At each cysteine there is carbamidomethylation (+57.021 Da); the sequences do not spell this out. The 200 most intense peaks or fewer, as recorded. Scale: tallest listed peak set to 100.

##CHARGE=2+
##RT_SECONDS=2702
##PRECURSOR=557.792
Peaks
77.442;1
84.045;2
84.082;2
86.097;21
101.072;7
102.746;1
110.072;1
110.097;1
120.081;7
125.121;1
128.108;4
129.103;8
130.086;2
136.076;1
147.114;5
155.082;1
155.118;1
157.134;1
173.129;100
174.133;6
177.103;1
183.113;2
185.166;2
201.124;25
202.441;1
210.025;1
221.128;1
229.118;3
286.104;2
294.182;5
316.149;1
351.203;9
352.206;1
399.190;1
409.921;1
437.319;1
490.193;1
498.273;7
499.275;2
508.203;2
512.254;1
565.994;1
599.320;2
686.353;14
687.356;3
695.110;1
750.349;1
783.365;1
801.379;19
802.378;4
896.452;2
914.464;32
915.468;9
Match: TVIDSTFGFK
ID confidence: 99%
Modifications: none; Calculated mass: 1113.5706 Da; Bond coverage: 8 of 9; Observed mass: 1113.569 Da; Residues the ladder does not order: T1-V2
Peaks accounted for: 173.13 is a2 | 914.46 is y8 | 201.12 is b2 | 86.10 is Imm-L/I | 801.38 is y7 | 686.35 is y6 | 351.20 is y3 | 915.47 is y8+i | 129.10 is y1-H2O | 498.27 is y4 | 120.08 is Imm-F | 174.13 is a2+i | 294.18 is y2 | 147.11 is y1 | 802.38 is y7+i | 687.36 is y6+i | 229.12 is internal ID | 499.28 is y4+i | 130.09 is y1-NH3 | 896.45 is y8-H2O | 599.32 is y5 | 84.08 is Imm-K-NH3 | 183.11 is b2-H2O | 783.37 is y7-H2O | 316.15 is internal IDS | 352.21 is y3+i

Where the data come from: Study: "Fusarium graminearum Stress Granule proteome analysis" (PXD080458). Source species: Fusarium graminearum. Recorded for this sample: extract: stress granule-enriched fraction. Digested with trypsin. MS/MS acquired on Q Exactive.